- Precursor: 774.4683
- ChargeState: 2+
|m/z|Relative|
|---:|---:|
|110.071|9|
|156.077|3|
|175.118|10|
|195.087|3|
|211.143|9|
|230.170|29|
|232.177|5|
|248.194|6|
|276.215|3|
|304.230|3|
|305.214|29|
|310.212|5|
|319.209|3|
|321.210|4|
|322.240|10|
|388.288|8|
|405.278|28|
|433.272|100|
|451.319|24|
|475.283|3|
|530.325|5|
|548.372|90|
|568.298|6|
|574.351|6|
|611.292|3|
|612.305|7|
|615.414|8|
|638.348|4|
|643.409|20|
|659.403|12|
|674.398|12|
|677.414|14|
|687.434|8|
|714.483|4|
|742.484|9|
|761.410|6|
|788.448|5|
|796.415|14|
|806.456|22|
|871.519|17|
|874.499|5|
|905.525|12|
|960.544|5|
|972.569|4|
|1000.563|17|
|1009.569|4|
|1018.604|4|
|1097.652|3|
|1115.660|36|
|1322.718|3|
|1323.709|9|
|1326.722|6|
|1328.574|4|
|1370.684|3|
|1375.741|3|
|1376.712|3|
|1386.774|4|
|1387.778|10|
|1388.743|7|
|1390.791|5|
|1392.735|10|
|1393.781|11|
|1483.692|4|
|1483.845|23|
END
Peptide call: [TMTpro]-QPLVEEPK[TMTpro]
How sure: high, 99%
Mods: a TMTpro tag on the N-terminus and a TMTpro tag on K8; Formula: C58[13C]14H120N12[15N]4O20; Monoisotopic mass: 1546.9216 Da; Error: +0.3 ppm; Share of listed intensity explained: 63%; Bond coverage: 7 of 7; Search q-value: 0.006; Measured neutral mass: 1546.922 Da; Order taken from the database: none
Ion assignments: y1 (451.319), y2 (548.372), y3 (677.414), y4 (806.456), y5 (905.525), y6 (1018.604), y7 (1115.660), b1 (433.272), b2 (530.325), b3 (643.409), b4 (742.484), b5 (871.519), b6 (1000.563), y3-H2O (659.403), y4-H2O (788.448), y7-H2O (1097.652), a1 (405.278), a3 (615.414), a4 (714.483), a6 (972.569), int. PL (211.143), int. PLV (310.212), int. PLVEE (568.298), tag ion (305.214)

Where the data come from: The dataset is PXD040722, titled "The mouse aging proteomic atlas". The sample analysed here came from Mus musculus. Experimental condition: strain: C57BL/6J; genotype: wild type; mixed in run: ages 6, 15, 24 and 30 months. The protease used was trypsin. Instrument used: Orbitrap Fusion Lumos.